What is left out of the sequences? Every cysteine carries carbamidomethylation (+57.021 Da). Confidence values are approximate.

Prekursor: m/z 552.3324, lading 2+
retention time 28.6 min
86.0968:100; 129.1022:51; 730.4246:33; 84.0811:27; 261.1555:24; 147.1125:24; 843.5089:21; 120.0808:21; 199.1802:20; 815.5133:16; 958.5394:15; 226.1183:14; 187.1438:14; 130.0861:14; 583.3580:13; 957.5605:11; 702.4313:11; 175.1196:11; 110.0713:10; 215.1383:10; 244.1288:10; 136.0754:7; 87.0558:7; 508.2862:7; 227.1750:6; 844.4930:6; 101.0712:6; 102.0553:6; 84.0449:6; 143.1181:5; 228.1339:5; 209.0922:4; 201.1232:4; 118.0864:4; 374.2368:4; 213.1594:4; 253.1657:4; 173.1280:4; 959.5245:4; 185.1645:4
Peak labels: 147.1125 y1; 261.1555 y2; 374.2368 y3; 583.3580 b5; 730.4246 b6; 843.5089 b7; 957.5605 b8; 129.1022 y1-H2O; 130.0861 y1-NH3; 244.1288 y2-NH3; 253.1657 b2-NH3; 702.4313 a6; 815.5133 a7; 228.1339 int LN; 84.0449 immonium E-H2O; 84.0811 immonium K-NH3; 86.0968 immonium L/I; 87.0558 immonium N; 102.0553 immonium E; 120.0808 immonium F
Proposed sequence: LRELAFLNK
Match confidence: 0.98
Precursor error: +0.3 ppm; Protein match: DNA gyrase subunit B (gyrB, E6MIN1); Protein positions: 224-232

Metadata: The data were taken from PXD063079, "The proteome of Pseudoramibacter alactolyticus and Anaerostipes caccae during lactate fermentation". The study covers Anaerostipes caccae and Pseudoramibacter alactolyticus. Mid-exponential cell pellets lysed by bead beating in deoxycholate/B-PER, TCA precipitation, reduction/alkylation, trypsin digestion, C18 tip cleanup; label-free nanoLC-MS/MS on Q Exactive, C18, positive mode, Top10 DDA. Experimental condition: material: cells; time: mid-exponential phase. Digestion enzyme: trypsin. Spectra were acquired by HCD fragmentation; the instrument was Q Exactive.